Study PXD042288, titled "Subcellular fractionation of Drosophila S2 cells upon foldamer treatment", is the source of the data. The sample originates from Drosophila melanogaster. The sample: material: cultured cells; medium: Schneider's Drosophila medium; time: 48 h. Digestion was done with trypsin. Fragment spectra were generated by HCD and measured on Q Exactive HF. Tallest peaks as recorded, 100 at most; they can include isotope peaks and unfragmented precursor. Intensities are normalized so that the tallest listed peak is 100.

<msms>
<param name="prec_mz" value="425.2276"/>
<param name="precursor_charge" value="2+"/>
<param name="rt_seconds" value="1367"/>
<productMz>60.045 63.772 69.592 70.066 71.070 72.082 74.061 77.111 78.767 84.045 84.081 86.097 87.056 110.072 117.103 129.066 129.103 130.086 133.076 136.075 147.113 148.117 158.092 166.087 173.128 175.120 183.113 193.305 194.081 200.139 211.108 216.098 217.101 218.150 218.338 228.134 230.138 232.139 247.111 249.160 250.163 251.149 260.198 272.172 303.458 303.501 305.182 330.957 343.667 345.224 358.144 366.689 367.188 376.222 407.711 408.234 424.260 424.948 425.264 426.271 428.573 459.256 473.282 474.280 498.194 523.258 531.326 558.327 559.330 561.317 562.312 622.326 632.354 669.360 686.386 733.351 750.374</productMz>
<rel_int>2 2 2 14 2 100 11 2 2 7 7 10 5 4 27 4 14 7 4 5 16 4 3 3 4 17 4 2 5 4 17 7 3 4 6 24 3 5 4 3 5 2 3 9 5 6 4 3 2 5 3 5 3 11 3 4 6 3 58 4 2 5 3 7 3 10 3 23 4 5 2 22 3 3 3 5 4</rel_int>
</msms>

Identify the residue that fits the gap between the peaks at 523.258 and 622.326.
The separation is 99.068, consistent with valine (V) at residue mass 99.068.

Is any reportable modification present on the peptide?
Yes, the peptide carries oxidation on M4.

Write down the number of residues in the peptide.
It has 8 residues.

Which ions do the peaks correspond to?
147.11 → y1
218.15 → y2
305.18 → y3
376.22 → y4
523.26 → y5
622.33 → y6
750.37 → y7
228.13 → b2
129.10 → y1-H2O
130.09 → y1-NH3
459.26 → y5-CH4SO
558.33 → y6-CH4SO
686.39 → y7-CH4SO
733.35 → y7-NH3
366.69 → y7-H2O²⁺
211.11 → b2-NH3
200.14 → a2
247.11 → internal VM(+15.99)
60.05 → imm S
72.08 → imm V
84.05 → imm Q-NH3
84.08 → imm K-NH3
148.12 → y1 13C
367.19 → y7-H2O²⁺ 13C
559.33 → y6-CH4SO 13C

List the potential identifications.
VQVM(+15.99)ASAK (99%)

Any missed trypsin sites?
Missed sites: 0.

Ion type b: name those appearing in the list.
b2.